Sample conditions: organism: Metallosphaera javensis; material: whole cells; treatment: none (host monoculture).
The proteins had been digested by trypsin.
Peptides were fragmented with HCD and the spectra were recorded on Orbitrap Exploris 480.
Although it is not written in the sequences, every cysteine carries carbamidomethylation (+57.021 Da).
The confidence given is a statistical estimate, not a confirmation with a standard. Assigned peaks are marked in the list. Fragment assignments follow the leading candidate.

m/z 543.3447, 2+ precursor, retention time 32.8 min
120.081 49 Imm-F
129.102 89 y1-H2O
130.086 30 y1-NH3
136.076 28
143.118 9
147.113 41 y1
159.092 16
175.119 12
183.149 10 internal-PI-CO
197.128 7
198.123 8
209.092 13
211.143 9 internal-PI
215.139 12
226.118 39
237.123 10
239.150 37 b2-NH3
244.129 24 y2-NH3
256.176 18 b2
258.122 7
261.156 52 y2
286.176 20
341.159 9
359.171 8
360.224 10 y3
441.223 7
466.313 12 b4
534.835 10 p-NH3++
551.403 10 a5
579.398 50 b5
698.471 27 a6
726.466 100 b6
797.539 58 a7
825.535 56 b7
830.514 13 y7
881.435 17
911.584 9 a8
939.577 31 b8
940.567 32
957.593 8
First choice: VRPILFVNK
Est. probability: 99%
Theoretical neutral mass: 1084.6757 Da; Mass error: -0.8 ppm; Cleavages seen: 6 of 8; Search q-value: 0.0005; Neutral mass: 1084.675 Da